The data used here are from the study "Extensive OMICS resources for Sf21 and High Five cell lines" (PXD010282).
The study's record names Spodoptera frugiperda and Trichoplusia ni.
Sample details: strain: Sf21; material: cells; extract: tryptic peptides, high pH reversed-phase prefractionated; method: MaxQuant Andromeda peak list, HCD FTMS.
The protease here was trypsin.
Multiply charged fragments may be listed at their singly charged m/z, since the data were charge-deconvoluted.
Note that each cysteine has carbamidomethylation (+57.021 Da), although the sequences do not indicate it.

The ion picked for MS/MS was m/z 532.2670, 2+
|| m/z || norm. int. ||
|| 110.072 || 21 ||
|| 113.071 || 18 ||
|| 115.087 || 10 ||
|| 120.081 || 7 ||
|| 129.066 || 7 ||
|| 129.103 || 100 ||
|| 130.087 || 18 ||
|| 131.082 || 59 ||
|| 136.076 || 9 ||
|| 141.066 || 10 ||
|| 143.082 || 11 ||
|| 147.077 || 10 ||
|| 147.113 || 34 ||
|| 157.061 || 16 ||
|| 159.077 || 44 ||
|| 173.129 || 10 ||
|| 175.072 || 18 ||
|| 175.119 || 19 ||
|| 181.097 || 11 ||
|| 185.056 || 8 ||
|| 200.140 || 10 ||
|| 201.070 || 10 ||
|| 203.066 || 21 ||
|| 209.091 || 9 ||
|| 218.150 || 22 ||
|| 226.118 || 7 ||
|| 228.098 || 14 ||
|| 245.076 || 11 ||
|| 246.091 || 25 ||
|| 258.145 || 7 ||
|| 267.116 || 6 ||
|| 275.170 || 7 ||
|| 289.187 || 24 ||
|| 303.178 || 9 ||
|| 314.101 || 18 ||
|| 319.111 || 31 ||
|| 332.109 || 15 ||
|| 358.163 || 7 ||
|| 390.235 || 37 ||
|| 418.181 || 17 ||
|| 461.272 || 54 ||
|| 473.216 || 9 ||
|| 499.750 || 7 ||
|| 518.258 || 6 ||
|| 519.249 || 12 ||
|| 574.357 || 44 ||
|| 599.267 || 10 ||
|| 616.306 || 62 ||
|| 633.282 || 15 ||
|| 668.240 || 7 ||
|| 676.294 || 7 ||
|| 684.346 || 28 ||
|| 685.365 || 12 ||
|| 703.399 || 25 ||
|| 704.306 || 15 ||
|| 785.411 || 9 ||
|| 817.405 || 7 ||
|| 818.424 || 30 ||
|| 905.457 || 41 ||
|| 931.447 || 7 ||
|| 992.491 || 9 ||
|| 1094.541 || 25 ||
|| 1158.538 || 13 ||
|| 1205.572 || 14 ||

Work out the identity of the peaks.
147.113: y1, 218.150: y2, 289.187: y3, 390.235: y4, 461.272: y5, 574.357: y6, 703.399: y7, 818.424: y8, 905.457: y9, 992.491: y10, 159.077: b2, 129.103: y1-H2O, 130.087: y1-NH3, 200.140: y2-H2O, 141.066: b2-H2O, 228.098: b3-H2O, 131.082: a2, 314.101: int SDE-H2O, 332.109: int SDE, 358.163: int DEL

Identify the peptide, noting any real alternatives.
1) ASSDELATAAK: confident, 99%